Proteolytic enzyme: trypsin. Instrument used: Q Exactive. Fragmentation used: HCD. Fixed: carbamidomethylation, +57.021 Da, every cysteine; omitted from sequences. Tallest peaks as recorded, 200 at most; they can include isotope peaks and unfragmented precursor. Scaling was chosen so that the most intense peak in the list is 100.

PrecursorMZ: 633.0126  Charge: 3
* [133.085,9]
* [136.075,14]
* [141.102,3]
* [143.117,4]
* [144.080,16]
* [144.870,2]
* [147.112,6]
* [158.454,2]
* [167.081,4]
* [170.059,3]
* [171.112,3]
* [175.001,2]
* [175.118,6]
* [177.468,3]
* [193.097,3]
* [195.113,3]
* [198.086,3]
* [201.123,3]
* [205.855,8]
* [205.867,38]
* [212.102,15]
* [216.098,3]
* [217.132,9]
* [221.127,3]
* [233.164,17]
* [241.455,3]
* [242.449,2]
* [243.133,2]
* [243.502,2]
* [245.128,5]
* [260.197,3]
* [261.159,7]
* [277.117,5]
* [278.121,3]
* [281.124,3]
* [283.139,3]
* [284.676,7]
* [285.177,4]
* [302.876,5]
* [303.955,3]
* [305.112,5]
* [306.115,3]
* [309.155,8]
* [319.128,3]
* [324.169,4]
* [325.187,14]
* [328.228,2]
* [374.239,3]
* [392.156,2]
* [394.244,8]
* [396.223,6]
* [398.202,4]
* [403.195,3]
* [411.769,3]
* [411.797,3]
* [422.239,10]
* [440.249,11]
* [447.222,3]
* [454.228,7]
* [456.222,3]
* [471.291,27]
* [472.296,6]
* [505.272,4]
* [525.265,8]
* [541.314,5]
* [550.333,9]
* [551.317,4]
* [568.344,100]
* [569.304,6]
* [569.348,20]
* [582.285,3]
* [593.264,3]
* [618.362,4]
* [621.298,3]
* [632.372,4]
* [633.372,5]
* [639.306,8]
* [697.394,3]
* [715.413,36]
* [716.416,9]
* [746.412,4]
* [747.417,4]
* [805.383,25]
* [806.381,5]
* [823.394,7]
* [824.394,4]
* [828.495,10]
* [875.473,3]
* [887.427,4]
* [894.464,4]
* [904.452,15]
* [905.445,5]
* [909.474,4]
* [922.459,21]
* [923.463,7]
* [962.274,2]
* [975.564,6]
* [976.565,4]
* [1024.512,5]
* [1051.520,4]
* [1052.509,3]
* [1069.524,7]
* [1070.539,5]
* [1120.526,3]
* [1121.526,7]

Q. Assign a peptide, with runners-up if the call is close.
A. APNLEGGPSVFIFPPNIK (99%)

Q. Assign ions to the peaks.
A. 141.10 (a2), 147.11 (y1), 195.11 (int(PP)), 212.10 (int(PN)), 217.13 (int(FP-CO)), 233.16 (int(FI-CO)), 243.13 (int(LE)), 245.13 (int(FP)), 260.20 (y2), 261.16 (int(FI)), 283.14 (b3), 284.68 (y5^2+), 285.18 (y5^2+ isotope), 309.16 (int(PPN)), 325.19 (int(PNL)), 374.24 (y3), 396.22 (b4), 422.24 (int(PPNI)), 454.23 (int(PNLE)), 456.22 (int(FPPN)), 471.29 (y4), 472.30 (y4 isotope), 525.27 (b5), 551.32 (y5-NH3), 568.34 (y5), 569.35 (y5 isotope), 582.29 (b6), 621.30 (b7-H2O), 639.31 (b7), 715.41 (y6), 716.42 (y6 isotope), 805.38 (b9-H2O), 806.38 (b9-H2O isotope), 823.39 (b9), 824.39 (b9 isotope), 828.50 (y7), 894.46 (a10), 904.45 (b10-H2O), 922.46 (b10), 923.46 (b10 isotope), 975.56 (y8), 976.57 (y8 isotope), 1051.52 (b11-H2O), 1052.51 (b11-NH3), 1069.52 (b11)

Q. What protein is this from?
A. Immunoglobulin heavy constant gamma 2B (Ighg2b, P01867), residues 119 to 136 (not unique: other genes encoding it, 3).

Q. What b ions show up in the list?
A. b3, b4, b5, b6, b7, b9, b10 and b11.

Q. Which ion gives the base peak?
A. The identity of the m/z 568.344 peak is y5: the last 5 residues (PPNIK), charge 1+.